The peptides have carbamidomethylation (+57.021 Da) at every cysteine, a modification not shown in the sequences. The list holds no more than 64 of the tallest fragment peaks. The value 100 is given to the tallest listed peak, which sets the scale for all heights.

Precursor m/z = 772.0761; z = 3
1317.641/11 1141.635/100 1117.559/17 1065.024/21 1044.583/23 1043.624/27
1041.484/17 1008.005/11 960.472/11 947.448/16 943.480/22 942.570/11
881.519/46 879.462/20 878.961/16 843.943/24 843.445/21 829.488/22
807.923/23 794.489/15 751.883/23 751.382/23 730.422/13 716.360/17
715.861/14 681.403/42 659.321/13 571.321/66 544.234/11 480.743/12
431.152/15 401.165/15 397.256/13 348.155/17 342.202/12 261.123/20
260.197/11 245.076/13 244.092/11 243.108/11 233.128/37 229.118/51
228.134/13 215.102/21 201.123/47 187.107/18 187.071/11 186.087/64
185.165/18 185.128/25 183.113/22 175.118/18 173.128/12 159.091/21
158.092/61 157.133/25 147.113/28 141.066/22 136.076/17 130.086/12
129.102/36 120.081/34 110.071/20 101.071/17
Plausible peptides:
1. LDLSNNDISSLPYSLGNLHLK isolated at M+1 [90%]
Chemical formula: C102H165N27O34; Theoretical neutral mass: 2312.2012 Da; Share of listed intensity explained: 39%; Source protein: Leucine-rich repeat-containing protein 40 (LRRC40, Q9H9A6); Observed mass: 2313.206 Da (M+1 peak)
Interpreted peaks:
1141.635 → y10
571.321 → y10²⁺
229.118 → b2
201.123 → a2
881.519 → y8
681.403 → y6
129.102 → y1-H2O
147.113 → y1
1044.583 → y9
110.071 → immonium H
1041.484 → b10-H2O
348.155 → int. PYS
136.076 → immonium Y
431.152 → int. SNND
794.489 → y7
397.256 → y3
130.086 → y1-NH3
342.202 → b3
260.197 → y2
Likely interfering peptide: NAGGEEAALALAEGLHCGSALFR (3+, m/z 772.04): y1 175.118, b2 186.087, b3 243.108, y8 947.448, y10 1117.559, y12 1317.641

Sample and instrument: The sample was prepared from Homo sapiens. Conditions of this sample: method: strong cation exchange fractionation; extract: strong cation exchange peptide fraction; fraction: SCX fraction X. The proteins underwent trypsin digestion. Which fragmentation method? HCD.